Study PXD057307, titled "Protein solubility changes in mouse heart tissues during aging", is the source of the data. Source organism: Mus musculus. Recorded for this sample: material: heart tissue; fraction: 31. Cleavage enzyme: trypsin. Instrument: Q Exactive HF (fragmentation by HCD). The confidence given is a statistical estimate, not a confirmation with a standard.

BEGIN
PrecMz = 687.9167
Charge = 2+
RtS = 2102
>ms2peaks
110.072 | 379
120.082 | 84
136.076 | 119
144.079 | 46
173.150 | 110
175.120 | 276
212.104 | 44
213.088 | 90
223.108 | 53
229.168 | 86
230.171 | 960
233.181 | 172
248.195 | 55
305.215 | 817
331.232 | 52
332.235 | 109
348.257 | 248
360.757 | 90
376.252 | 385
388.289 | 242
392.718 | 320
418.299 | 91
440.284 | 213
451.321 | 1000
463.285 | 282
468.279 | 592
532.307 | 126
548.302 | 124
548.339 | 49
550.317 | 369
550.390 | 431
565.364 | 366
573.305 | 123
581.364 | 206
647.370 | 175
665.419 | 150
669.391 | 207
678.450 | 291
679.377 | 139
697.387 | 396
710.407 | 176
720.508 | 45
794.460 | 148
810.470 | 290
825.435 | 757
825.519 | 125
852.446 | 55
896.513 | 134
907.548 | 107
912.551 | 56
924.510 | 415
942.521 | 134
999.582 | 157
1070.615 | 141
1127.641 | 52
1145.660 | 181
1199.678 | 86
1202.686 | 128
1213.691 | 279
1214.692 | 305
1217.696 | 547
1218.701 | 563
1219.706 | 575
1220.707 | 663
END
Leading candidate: [TMTpro]-ASSFLNK[TMTpro]
Confidence: confident, 99%
Modified residues: a TMTpro tag on the N-terminus and a TMTpro tag on K7
Molecular formula: C50[13C]14H105N11[15N]4O17
Calculated mass: 1373.8164 Da
Mass error: +1.8 ppm
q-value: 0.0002
Source protein: Complement component C8 alpha chain (C8a, Q8K182)
Position in protein: 272-278
Species: Mus musculus
Residues whose order the peaks leave open: none
Ion assignments:
mz,ion
451.321,y1
305.215,whole tag
924.510,b6
697.387,b4
376.252,b1
550.317,b3
565.364,y2
678.450,y3
810.470,b5
463.285,b2
348.257,a1
669.391,a4
999.582,y6
679.377,b4-H2O
896.513,a6
532.307,b3-H2O
825.519,y4
120.082,imm(F)
912.551,y5
548.339,y2-NH3